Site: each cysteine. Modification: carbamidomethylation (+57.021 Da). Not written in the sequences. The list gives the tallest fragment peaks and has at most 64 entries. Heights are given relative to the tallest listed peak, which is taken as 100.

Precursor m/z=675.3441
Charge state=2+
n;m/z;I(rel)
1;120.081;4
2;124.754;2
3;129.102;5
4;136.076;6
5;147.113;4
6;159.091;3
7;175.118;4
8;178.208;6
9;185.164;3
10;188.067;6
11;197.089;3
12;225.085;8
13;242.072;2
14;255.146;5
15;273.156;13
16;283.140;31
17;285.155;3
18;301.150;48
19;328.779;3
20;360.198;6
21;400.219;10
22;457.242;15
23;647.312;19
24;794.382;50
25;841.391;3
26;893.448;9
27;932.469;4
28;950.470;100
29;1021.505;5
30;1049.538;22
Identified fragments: 175.118 y1 +R, 360.198 y3 +NA, 647.312 y6 +TAD, 794.382 y7 +F, 893.448 y8 +V, 950.470 y9 +G, 1049.538 y10 +V, 188.067 b2 +[Carbamyl]-GS, 301.150 b3 +L, 400.219 b4 +V, 457.242 b5 +G, 932.469 y9-H2O, 283.140 b3-H2O, 273.156 a3, 120.081 immonium F
Candidate: [Carbamyl]-GSLVGVFTADNAR 85%; anything else 15%
Intensity explained: 85%; Backbone bonds with an ion: 8 of 12; Measured neutral mass: 1348.674 Da; Order not fixed by the main ion series: G1-S2, T8-D10, N11-A12

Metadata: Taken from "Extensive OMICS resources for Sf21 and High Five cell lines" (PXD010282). Organisms in this study: Spodoptera frugiperda and Trichoplusia ni. The sample: strain: High Five; material: cells; extract: tryptic peptides, high pH reversed-phase prefractionated; method: MaxQuant Andromeda peak list, HCD FTMS. Proteolytic enzyme: trypsin. Charge deconvolution was applied to those fragments whose charge was readable.